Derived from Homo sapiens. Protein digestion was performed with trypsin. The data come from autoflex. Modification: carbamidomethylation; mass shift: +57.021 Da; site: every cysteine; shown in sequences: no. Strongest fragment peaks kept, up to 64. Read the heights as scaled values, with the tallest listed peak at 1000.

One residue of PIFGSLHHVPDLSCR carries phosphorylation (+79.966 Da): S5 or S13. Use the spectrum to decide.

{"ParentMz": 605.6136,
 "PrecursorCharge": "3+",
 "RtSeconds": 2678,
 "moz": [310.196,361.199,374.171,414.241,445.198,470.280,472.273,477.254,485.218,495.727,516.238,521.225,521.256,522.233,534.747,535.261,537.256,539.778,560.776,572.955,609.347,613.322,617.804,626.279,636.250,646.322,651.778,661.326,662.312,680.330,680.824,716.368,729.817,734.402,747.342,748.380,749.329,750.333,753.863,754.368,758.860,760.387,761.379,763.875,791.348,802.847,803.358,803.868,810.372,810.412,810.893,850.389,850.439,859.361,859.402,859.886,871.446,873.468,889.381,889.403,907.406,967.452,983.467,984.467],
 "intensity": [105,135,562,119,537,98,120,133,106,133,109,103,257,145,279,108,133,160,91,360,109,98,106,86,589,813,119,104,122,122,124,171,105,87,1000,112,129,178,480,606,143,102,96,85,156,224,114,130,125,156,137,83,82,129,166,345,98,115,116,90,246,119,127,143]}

Modified at S5: PIFGS[Phospho]LHHVPDLSCR. Placement on S5 fits y6(2+) at 374.171, b9(2+) at 534.747 and y6 at 747.342; placement on S13 does not.

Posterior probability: 99%
Marked peaks:
- 747.342: y6
- 754.368: y13-H3PO4(2+) M+1
- 374.171: y6(2+)
- 753.863: y13-H3PO4(2+)
- 572.955: precursor-H3PO4(3+)
- 534.747: b9(2+)
- 802.847: y13(2+)
- 859.402: y14(2+)
- 810.412: y14-H3PO4(2+)
- 984.467: y8 M+1
- 983.467: y8
- 680.330: y12-H3PO4(2+)
- 535.261: y4
- 485.218: b8(2+)
- 871.446: b8-H3PO4
- 560.776: y9(2+)
- 734.402: b7-H3PO4
- 850.389: y14-H2O(2+)